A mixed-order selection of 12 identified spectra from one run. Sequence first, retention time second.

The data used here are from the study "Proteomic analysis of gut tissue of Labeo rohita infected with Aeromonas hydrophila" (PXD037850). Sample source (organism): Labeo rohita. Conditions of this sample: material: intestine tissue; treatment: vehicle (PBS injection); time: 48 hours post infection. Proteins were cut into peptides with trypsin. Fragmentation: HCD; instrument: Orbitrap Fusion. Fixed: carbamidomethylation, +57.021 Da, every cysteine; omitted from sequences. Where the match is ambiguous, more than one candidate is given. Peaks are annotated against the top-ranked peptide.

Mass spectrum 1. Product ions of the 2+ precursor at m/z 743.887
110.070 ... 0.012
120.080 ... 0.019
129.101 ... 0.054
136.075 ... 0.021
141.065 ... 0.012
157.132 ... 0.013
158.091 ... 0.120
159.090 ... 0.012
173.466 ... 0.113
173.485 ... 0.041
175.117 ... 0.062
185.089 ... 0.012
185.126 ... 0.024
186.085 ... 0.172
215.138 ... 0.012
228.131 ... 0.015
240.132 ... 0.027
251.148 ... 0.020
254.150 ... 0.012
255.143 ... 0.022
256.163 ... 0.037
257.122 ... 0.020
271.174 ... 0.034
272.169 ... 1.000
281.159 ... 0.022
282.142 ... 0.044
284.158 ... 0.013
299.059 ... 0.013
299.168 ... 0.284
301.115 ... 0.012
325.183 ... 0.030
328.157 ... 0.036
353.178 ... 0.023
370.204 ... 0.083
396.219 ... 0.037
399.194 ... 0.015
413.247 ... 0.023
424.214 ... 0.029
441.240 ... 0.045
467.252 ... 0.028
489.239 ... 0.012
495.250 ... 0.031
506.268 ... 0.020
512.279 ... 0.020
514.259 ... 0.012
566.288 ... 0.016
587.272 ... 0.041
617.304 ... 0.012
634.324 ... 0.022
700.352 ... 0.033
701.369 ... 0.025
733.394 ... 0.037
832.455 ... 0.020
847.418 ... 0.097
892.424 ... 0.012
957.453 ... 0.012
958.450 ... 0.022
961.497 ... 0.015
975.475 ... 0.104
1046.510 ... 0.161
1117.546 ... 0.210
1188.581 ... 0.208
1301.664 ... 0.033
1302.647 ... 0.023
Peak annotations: 272.17 = y2, 299.17 = b3, 1117.55 = y10, 1188.58 = y11, 186.09 = b2, 1046.51 = y9, 158.09 = a2, 975.48 = y8, 847.42 = y7, 370.20 = b4, 175.12 = y1, 441.24 = b5, 282.14 = b3-NH3, 587.27 = y5, 256.16 = ALA internal, 271.17 = a3, 1301.66 = y12, 700.35 = y6, 495.25 = b6-NH3, 424.21 = y7++, 185.13 = AL internal, 353.18 = b4-NH3, 413.25 = a5, 281.16 = b3-H2O, 255.14 = y2-NH3, 958.45 = y8-NH3, 512.28 = b6, 120.08 = immonium F, 157.13 = AL-CO internal, 957.45 = y8-H2O
Candidates:
  NALAAAQFLEADPR, probability 99%
Recorded at 72.7 min

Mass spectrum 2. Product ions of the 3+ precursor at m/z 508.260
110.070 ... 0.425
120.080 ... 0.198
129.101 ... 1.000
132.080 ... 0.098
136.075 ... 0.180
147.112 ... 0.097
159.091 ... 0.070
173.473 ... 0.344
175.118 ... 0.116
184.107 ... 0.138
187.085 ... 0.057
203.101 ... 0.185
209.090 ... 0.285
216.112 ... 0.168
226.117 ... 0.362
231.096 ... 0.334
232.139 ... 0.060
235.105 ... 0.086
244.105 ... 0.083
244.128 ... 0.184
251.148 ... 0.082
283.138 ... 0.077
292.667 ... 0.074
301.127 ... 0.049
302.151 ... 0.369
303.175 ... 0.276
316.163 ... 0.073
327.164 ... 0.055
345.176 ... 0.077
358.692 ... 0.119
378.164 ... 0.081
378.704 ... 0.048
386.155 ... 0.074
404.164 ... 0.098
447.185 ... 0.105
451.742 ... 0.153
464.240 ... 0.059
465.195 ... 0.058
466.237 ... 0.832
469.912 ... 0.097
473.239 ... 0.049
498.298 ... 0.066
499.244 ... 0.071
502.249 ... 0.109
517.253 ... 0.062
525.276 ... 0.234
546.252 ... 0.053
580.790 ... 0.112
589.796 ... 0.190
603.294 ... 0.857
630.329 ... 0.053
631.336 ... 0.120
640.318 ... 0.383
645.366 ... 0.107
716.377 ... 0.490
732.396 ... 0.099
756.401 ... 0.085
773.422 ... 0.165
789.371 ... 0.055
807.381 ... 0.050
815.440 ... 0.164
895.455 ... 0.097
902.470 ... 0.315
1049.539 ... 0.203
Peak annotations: 603.29 = y5, 466.24 = y4, 716.38 = y6, 110.07 = immonium H, 640.32 = y11++, 302.15 = y5++, 226.12 = b2-H2O, 231.10 = TE internal, 902.47 = y8, 303.18 = y3, 525.28 = y9++, 1049.54 = y9, 120.08 = immonium F, 589.80 = y10++, 203.10 = TE-CO internal, 244.13 = b2, 136.08 = immonium Y, 815.44 = y7, 451.74 = y8++, 358.69 = y6++, 175.12 = y1, 580.79 = y10-H2O++, 502.25 = parent-H2O+++, 469.91 = y12+++, 235.11 = FS internal, 251.15 = LH internal, 378.16 = TEF internal, 345.18 = b3, 232.14 = y2, 465.20 = TEFS internal, 789.37 = b7-H2O, 327.16 = b3-H2O, 807.38 = b7, 301.13 = HY internal
Candidates:
  DKTEFSVLHYAGR, probability 99%
Recorded at 51.4 min

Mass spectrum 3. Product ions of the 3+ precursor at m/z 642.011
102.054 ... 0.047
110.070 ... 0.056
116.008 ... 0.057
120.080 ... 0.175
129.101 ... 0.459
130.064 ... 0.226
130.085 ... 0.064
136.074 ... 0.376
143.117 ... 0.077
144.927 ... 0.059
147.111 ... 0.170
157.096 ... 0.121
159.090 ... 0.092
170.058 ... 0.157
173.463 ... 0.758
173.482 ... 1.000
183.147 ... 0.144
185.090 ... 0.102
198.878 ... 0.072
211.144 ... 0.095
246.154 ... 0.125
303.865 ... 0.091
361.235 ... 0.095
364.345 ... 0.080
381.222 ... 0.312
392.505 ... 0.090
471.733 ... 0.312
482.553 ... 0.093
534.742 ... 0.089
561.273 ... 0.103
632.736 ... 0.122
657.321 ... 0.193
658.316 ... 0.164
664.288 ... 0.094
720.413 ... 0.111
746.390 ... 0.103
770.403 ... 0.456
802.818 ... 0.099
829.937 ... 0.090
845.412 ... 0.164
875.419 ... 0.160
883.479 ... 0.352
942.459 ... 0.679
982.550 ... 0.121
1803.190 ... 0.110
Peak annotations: 942.46 = y8, 129.10 = y1-H2O, 770.40 = b7, 136.07 = immonium Y, 883.48 = b8, 471.73 = y8++, 381.22 = y3, 657.32 = b6, 120.08 = immonium F, 147.11 = y1, 845.41 = y7, 183.15 = a2, 157.10 = PS-CO internal, 982.55 = b9, 185.09 = PS internal, 211.14 = b2, 130.09 = y1-NH3, 110.07 = immonium H, 102.05 = immonium E
Candidates:
  LPPGEYLIVPSTFEPHK, probability 99%
Recorded at 76.4 min

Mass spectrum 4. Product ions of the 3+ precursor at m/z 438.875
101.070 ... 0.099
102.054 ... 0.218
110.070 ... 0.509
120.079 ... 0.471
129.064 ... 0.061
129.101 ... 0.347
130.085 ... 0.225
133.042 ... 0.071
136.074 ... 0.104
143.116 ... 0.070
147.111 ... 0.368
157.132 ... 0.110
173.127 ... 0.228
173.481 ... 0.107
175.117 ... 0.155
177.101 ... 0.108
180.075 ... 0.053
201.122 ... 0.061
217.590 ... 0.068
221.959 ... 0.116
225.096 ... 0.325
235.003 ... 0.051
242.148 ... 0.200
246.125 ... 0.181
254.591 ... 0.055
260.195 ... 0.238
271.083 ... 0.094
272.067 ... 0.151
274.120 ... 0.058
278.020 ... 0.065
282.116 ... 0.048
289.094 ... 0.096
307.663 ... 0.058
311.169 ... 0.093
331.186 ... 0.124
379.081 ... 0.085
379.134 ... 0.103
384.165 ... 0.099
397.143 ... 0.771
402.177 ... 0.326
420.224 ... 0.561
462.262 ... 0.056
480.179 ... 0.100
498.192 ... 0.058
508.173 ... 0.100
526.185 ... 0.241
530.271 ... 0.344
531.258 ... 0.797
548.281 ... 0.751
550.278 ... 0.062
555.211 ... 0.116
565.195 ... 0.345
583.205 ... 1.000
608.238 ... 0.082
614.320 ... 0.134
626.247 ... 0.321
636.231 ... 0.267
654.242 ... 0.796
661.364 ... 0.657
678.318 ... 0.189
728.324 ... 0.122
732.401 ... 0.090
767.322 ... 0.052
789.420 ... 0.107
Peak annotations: 583.21 = b6, 531.26 = y4-NH3, 654.24 = b7, 397.14 = b4, 548.28 = y4, 661.36 = y5, 420.22 = y3, 110.07 = immonium H, 147.11 = y1, 129.10 = y1-H2O, 565.20 = b6-H2O, 530.27 = y4-H2O, 402.18 = LQC internal, 225.10 = b2, 626.25 = a7, 636.23 = b7-H2O, 526.19 = b5, 260.20 = y2, 130.09 = y1-NH3, 102.05 = immonium E, 242.15 = LQ internal, 246.13 = CL-CO internal, 331.19 = y5++, 555.21 = a6, 789.42 = y7, 379.13 = b4-H2O, 508.17 = b5-H2O, 384.17 = b8++, 101.07 = immonium Q, 289.09 = QC internal, 732.40 = y6, 133.04 = immonium C(cam), 129.06 = GA internal, 274.12 = CL internal, 498.19 = a5, 254.59 = b5-H2O++, 767.32 = b8, 282.12 = b3
Candidates:
  HSGDEGALQCLK, probability 99%
Recorded at 33.9 min

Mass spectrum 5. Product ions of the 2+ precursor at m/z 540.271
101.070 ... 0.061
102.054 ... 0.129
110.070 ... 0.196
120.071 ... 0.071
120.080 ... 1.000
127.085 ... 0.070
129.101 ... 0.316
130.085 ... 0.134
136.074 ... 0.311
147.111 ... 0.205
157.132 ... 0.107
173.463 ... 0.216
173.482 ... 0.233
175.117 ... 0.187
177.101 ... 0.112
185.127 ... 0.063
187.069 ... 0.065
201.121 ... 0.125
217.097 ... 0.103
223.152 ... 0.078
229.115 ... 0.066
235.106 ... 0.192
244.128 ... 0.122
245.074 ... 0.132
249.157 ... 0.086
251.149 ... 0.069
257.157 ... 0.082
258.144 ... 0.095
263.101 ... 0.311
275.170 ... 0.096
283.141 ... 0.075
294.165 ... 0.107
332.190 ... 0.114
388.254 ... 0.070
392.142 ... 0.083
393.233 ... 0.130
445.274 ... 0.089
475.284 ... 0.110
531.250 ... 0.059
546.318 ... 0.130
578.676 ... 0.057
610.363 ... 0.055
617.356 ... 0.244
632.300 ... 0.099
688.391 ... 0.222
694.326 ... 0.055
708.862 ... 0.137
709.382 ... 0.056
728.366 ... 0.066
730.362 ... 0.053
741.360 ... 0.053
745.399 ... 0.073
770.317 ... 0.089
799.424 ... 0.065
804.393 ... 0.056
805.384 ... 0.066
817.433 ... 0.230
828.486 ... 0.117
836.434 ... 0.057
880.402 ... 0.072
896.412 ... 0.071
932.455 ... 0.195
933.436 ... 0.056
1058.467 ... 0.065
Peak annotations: 120.08 = immonium F, 129.10 = y1-H2O, 263.10 = b2, 617.36 = y6, 817.43 = y8, 688.39 = y7, 147.11 = y1, 932.46 = y9, 235.11 = a2, 130.09 = y1-NH3, 245.07 = DE internal, 546.32 = y5, 102.05 = immonium E, 201.12 = SL internal, 475.28 = y4, 275.17 = y2, 258.14 = y2-NH3, 392.14 = b3, 257.16 = y2-H2O, 388.25 = y3, 799.42 = y8-H2O, 101.07 = immonium Q, 933.44 = b9
Candidates:
  FDEAAASLQK, probability 99%
Recorded at 40.6 min

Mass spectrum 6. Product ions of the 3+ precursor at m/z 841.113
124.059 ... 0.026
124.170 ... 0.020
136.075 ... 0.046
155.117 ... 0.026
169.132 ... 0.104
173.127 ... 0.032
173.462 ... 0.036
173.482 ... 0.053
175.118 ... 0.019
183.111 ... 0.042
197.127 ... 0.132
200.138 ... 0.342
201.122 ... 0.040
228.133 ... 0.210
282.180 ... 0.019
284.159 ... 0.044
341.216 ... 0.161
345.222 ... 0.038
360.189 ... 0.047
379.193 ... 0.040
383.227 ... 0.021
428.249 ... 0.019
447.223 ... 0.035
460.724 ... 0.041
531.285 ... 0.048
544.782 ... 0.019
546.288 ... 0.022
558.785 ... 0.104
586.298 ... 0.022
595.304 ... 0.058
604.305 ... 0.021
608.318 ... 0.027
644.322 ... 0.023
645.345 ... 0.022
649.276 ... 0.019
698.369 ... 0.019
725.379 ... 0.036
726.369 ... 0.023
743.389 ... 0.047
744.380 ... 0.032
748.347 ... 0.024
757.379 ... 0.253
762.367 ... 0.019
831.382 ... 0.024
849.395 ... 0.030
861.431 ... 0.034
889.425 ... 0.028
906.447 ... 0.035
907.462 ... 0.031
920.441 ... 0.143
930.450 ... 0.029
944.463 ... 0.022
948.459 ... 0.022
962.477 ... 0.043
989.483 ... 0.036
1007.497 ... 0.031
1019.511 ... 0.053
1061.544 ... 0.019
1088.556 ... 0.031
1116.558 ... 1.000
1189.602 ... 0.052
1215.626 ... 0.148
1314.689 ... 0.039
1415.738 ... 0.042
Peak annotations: 1116.56 = y10, 200.14 = a2, 757.38 = y7, 228.13 = b2, 341.22 = b3, 1215.63 = y11, 920.44 = y8, 197.13 = VP internal, 169.13 = VP-CO internal, 558.79 = y10++, 1019.51 = y9, 1189.60 = b11-H2O, 531.29 = y5, 743.39 = b7, 360.19 = PVY internal, 136.08 = immonium Y, 183.11 = LS-H2O internal, 1415.74 = y13, 460.72 = y8++, 379.19 = y7++, 201.12 = LS internal, 1314.69 = y12, 345.22 = y3, 989.48 = b9-H2O, 725.38 = b7-H2O, 906.45 = b8, 173.13 = LS-CO internal, 1007.50 = b9, 1088.56 = b10-H2O, 889.43 = b8-NH3, 608.32 = y11++, 644.32 = b6, 726.37 = b7-NH3, 175.12 = y1, 428.25 = b4
Candidates:
  NLLSDTVYTVTVVPVYPEGEGLR, probability 99%
Recorded at 96.6 min

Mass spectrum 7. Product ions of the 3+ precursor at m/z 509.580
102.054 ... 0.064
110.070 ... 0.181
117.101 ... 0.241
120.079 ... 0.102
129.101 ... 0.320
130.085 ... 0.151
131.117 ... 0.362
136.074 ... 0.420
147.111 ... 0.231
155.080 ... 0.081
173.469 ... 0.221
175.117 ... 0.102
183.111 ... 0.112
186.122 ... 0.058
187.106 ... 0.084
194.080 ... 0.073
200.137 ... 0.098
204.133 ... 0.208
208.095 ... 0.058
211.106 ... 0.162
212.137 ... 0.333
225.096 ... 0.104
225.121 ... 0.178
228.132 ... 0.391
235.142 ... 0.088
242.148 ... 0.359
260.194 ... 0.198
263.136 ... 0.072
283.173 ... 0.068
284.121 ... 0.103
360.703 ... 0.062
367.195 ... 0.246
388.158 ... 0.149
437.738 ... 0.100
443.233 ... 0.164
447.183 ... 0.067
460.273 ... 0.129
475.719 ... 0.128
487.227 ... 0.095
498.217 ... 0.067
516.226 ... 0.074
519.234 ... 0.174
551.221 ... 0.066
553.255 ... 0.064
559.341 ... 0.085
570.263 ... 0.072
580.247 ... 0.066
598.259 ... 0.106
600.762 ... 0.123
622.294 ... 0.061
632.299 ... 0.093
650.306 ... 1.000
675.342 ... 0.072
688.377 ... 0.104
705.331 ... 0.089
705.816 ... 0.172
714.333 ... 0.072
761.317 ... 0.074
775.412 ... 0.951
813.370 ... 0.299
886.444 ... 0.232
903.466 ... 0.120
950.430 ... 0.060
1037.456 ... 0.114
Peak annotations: 650.31 = y6, 136.07 = immonium Y, 228.13 = b2, 129.10 = y1-H2O, 813.37 = y7, 367.20 = y3, 147.11 = y1, 204.13 = y2, 110.07 = immonium H, 519.23 = y9++, 705.82 = y12-NH3++, 211.11 = b2-NH3, 130.09 = y1-NH3, 388.16 = YSH internal, 475.72 = y8++, 600.76 = y10++, 1037.46 = y9, 225.10 = SH internal, 284.12 = PGE internal, 200.14 = a2, 487.23 = VYSH internal, 632.30 = y6-H2O, 235.14 = VY-CO internal, 187.11 = y2-NH3, 155.08 = PG internal, 263.14 = VY internal, 714.33 = y12++, 447.18 = YPGE internal, 551.22 = YSHY internal, 102.05 = immonium E, 553.26 = y5, 950.43 = y8, 186.12 = y2-H2O
Candidates:
  VQVYSHYPGEYGK, probability 99%
Recorded at 40.6 min

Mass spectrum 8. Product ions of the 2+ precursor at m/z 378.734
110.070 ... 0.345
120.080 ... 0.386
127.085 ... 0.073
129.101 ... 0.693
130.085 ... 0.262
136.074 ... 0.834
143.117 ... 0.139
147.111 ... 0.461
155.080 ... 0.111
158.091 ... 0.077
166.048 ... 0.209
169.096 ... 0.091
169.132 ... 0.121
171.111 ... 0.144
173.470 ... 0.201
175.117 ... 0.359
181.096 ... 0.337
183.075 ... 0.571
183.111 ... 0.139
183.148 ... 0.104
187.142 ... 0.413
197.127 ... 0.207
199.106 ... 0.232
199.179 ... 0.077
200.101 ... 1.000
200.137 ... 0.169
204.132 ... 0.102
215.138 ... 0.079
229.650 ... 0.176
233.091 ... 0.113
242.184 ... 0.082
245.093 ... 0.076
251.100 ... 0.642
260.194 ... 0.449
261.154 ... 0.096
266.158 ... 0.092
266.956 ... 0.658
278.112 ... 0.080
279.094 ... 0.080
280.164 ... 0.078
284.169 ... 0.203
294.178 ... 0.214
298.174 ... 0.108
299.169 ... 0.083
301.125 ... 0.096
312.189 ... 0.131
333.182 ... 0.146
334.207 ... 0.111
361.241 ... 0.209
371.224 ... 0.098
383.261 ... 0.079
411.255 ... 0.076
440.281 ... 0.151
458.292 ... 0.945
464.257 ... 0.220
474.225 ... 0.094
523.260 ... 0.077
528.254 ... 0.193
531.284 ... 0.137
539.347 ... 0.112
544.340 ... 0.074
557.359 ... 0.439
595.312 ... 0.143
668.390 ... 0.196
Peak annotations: 200.10 = b2, 458.29 = y4, 129.10 = y1-H2O, 183.08 = b2-NH3, 147.11 = y1, 260.19 = y2, 557.36 = y5, 130.09 = y1-NH3, 294.18 = PTL-H2O internal, 361.24 = y3, 668.39 = y6-NH3, 229.65 = y4++, 440.28 = y4-H2O, 312.19 = PTL internal, 539.35 = y5-H2O, 334.21 = y6-H2O++, 298.17 = VPT internal, 299.17 = b3, 242.18 = y2-H2O, 280.16 = VPT-H2O internal, 411.26 = VPTL internal
Candidates:
  AQVPTLK, probability 98%
Recorded at 34.3 min

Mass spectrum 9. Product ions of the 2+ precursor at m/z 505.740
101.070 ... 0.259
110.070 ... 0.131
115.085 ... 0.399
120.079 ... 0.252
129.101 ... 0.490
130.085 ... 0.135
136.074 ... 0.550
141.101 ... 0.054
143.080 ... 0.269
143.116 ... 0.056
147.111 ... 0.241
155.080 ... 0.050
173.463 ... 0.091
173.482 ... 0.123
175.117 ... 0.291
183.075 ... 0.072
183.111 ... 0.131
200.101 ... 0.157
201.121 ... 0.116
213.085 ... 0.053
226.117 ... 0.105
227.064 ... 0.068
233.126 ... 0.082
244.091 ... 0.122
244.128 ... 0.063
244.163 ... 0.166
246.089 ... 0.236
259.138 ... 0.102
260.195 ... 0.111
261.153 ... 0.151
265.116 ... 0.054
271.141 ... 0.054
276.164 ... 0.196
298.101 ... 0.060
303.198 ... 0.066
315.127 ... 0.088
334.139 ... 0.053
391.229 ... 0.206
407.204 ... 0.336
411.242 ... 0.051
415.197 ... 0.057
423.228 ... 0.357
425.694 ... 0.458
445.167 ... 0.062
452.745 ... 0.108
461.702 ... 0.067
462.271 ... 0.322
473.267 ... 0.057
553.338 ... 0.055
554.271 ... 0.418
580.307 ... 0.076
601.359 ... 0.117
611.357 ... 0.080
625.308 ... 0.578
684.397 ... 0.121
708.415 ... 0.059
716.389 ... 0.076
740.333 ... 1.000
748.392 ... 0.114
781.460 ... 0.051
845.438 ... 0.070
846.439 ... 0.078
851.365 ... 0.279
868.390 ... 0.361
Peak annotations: 740.33 = y6, 625.31 = y5, 425.69 = y7-H2O++, 554.27 = y4, 115.09 = a2, 868.39 = y7, 407.20 = y3, 175.12 = y1, 851.37 = y7-NH3, 143.08 = b2, 101.07 = immonium Q, 120.08 = immonium F, 276.16 = y2, 200.10 = AQ internal, 244.09 = QD internal, 259.14 = y2-NH3, 315.13 = AQD internal, 461.70 = y8-NH3++, 271.14 = b3, 334.14 = DAF internal
Candidates:
  AAQDAFMTR, probability 99%
Recorded at 40.7 min

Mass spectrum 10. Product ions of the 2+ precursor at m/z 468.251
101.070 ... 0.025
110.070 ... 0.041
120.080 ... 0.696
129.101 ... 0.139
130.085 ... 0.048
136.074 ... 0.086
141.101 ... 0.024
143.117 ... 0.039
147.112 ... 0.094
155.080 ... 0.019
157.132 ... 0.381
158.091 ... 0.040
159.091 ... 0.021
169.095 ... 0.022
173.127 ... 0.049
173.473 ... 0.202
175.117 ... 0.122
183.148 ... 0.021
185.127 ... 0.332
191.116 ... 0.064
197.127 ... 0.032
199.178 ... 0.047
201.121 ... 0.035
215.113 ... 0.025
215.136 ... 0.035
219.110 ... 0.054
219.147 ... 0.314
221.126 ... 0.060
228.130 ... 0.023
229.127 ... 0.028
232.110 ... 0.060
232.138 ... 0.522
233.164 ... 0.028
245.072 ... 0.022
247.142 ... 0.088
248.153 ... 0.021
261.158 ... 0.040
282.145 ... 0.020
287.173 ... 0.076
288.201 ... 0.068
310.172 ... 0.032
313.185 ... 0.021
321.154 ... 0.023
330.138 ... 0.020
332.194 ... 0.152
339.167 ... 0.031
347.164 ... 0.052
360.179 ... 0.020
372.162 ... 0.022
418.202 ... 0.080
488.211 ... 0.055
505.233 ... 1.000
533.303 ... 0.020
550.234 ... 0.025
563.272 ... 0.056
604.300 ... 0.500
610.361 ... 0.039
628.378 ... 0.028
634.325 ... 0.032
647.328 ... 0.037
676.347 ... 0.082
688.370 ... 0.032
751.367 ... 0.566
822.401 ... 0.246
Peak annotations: 505.23 = y5, 120.08 = immonium F, 751.37 = y7, 232.14 = y2, 604.30 = y6, 157.13 = a2, 185.13 = b2, 219.15 = FV-CO internal, 822.40 = y8, 332.19 = b3, 175.12 = y1, 247.14 = FV internal, 418.20 = y4, 191.12 = AF-CO internal, 488.21 = y5-NH3, 219.11 = AF internal, 347.16 = y3, 158.09 = y1-NH3, 215.11 = y2-NH3, 330.14 = y3-NH3
Candidates:
  LAFVSADGR, probability 99%
Recorded at 49.2 min

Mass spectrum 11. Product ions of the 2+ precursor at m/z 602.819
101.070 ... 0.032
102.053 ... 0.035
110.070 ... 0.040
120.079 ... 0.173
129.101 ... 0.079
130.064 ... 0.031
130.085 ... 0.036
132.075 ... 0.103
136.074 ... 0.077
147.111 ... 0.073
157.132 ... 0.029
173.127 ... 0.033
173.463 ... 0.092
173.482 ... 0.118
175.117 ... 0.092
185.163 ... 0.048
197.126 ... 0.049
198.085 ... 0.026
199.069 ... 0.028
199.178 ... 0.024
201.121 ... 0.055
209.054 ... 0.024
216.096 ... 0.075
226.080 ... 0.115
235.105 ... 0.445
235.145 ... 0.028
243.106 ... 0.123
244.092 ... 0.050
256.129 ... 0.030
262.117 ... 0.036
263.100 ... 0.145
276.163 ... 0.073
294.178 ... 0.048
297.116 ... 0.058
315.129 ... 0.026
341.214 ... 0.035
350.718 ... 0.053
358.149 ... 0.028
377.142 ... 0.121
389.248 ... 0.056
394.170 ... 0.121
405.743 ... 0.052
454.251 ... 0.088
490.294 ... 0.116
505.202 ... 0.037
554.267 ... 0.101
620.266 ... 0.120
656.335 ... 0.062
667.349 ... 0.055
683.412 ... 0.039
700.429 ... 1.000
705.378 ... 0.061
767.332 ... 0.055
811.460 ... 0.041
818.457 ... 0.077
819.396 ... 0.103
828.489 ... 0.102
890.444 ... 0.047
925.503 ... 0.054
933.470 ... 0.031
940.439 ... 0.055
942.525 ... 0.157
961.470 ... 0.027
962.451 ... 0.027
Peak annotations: 700.43 = y6, 235.11 = a2, 120.08 = immonium F, 942.53 = y8, 263.10 = b2, 243.11 = NQ internal, 377.14 = b3, 490.29 = y4, 828.49 = y7, 175.12 = y1, 276.16 = y2, 389.25 = y3, 925.50 = y8-NH3, 350.72 = y6++, 405.74 = y7-H2O++, 811.46 = y7-NH3, 505.20 = b4, 262.12 = FN internal, 101.07 = immonium Q
Candidates:
  DFNQPLTITR, probability 99%
Recorded at 62.6 min

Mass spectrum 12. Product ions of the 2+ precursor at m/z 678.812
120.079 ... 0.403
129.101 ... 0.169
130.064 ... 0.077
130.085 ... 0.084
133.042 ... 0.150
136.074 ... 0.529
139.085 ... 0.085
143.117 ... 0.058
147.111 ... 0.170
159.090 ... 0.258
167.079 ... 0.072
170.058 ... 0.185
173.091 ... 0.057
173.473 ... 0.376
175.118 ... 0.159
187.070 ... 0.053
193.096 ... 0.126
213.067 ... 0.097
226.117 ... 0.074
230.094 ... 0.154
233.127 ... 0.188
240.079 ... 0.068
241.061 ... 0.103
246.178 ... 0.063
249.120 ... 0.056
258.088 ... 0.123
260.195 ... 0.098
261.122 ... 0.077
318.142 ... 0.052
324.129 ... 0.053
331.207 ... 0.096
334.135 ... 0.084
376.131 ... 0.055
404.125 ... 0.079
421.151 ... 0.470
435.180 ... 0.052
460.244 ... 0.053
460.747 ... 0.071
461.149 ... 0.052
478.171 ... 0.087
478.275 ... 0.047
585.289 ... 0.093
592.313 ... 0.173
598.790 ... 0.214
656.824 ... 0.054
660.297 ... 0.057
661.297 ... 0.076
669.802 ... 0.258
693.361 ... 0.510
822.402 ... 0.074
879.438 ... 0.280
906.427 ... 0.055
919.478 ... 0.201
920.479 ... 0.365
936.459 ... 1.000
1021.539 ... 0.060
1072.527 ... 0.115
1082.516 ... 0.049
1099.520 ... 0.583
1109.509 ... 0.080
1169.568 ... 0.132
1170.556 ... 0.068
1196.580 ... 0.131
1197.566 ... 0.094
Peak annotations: 936.46 = y8, 1099.52 = y9, 136.07 = immonium Y, 693.36 = y6, 421.15 = b3, 120.08 = immonium F, 879.44 = y7, 669.80 = parent-H2O++, 159.09 = immonium W, 598.79 = y10++, 233.13 = PY-CO internal, 592.31 = y5, 175.12 = y1, 230.09 = a2, 133.04 = a1, 1196.58 = y10, 258.09 = b2, 331.21 = y3, 478.17 = b4, 261.12 = PY internal, 240.08 = b2-H2O, 318.14 = PYG internal, 478.28 = y4
Candidates:
  CPYGWTNFGVR, probability 99%
Recorded at 69.5 min